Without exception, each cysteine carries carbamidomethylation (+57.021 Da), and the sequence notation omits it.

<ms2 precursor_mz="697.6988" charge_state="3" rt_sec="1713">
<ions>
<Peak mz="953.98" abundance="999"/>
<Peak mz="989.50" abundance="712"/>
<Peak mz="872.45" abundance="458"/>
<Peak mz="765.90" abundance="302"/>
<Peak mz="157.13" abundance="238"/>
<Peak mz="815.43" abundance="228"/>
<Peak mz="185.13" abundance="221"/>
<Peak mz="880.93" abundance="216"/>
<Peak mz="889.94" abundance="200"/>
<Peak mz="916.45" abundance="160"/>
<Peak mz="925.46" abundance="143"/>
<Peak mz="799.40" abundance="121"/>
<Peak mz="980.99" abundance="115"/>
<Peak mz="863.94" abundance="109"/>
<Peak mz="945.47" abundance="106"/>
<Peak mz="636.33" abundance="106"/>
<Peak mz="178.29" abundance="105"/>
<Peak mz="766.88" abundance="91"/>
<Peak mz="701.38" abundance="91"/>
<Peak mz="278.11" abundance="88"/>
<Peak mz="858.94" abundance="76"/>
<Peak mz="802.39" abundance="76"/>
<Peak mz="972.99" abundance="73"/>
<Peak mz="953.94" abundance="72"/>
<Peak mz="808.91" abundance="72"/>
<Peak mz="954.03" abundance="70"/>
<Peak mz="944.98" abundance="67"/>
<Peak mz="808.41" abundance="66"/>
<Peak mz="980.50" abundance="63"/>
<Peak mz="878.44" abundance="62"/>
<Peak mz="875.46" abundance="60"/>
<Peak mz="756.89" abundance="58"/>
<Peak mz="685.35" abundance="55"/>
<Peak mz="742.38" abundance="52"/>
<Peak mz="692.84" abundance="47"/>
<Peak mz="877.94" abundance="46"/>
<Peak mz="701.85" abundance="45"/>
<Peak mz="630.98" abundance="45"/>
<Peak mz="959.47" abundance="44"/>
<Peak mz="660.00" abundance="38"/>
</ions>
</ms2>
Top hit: IAYNVEAARVEQRTDLDK
Conf.: 99%
Mass error: -0.5 ppm
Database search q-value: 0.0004
From protein: DNA-directed RNA polymerase subunit alpha (rpoA, P0A7Z6)
Organism: Escherichia coli
Neutral mass: 2090.075 Da
Peak identities: [(157.13, "a2"), (185.13, "b2"), (278.11, "int YN"), (636.33, "y16 3+"), (660.00, "y17 3+"), (701.38, "y12 2+"), (742.38, "b13-NH3 2+"), (756.89, "y13-H2O 2+"), (765.90, "y13 2+"), (815.43, "y14 2+"), (858.94, "b15 2+"), (863.94, "y15-NH3 2+"), (872.45, "y15 2+"), (875.46, "y7"), (944.98, "y16-H2O 2+"), (945.47, "y16-NH3 2+"), (953.98, "y16 2+"), (972.99, "b17 2+"), (980.50, "y17-H2O 2+"), (980.99, "y17-NH3 2+"), (989.50, "y17 2+")]

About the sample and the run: The sample was obtained from Escherichia coli. Experimental condition: run type: fraction series; strain: K12; material: affinity pull-down eluate from cell lysate; genotype: SPA-tagged yacL; treatment: anti-FLAG pull-down, bait YacL; extract: sulfo-SDA crosslinked tryptic peptides, peptide size exclusion fraction; fraction: SEC fraction 09. Protease: trypsin. The data come from Orbitrap Fusion Lumos.